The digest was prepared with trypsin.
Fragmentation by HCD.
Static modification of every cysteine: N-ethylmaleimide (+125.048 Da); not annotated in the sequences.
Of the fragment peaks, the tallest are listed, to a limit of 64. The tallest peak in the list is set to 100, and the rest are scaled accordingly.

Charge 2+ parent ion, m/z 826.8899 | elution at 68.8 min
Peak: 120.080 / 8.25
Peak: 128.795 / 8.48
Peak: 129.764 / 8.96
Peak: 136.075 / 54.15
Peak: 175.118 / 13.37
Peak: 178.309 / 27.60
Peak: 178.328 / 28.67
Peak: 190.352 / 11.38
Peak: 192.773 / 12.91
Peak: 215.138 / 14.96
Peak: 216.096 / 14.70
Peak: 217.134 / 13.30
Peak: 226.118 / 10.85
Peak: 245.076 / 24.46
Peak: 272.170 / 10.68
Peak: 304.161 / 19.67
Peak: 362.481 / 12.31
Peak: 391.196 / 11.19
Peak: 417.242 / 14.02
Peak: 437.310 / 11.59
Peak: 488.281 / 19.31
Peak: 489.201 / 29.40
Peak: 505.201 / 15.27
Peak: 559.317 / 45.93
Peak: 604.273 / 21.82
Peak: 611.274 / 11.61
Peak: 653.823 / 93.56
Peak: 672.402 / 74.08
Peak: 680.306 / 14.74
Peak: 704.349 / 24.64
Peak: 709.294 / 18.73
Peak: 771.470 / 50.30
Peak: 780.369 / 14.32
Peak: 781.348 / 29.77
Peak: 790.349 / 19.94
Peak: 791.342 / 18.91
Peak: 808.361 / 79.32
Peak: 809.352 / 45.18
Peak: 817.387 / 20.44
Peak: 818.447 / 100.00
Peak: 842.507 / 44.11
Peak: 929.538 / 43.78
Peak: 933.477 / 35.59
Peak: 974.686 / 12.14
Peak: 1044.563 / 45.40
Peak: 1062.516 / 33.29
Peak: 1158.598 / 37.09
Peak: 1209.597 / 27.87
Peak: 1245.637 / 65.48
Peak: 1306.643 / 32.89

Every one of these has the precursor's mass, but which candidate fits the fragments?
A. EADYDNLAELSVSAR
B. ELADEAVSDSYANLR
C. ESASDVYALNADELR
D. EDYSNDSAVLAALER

Candidate D.

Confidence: high, 99%
Fragment annotation:
mz,ion
136.075,imm. Y
175.118,y1
245.076,b2
304.161,y2
417.242,y3
488.281,y4
559.317,y5
672.402,y6
771.470,y7
842.507,y8
929.538,y9
1044.563,y10
1158.598,y11
1245.637,y12